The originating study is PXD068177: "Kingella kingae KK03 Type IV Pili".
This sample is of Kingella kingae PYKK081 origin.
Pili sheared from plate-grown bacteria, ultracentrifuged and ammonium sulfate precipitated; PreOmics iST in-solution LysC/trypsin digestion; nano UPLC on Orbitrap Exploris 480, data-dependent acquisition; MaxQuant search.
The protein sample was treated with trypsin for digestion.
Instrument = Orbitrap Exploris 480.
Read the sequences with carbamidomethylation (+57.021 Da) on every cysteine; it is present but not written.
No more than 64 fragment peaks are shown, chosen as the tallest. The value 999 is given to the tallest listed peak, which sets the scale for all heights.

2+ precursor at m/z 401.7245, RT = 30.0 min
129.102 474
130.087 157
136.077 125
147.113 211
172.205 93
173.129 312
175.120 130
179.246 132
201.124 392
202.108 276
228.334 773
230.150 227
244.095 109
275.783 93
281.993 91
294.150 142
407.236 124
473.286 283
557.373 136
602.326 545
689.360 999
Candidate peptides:
1) LSEANIR (95%)
Molecular formula: C33H59N11O12
Calculated monoisotopic mass: 801.4345 Da
Share of listed intensity explained: 46%
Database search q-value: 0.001
Protein: PilC2 (pilC2, B6SE68)
Residues: 301-307
Precursor neutral mass: 801.434 Da
Residues the ladder does not order: A4-I6
Interpreted peaks: 173.129 (a(2)), 175.120 (y(1)), 201.124 (b(2)), 473.286 (y(4)), 602.326 (y(5)), 689.360 (y(6))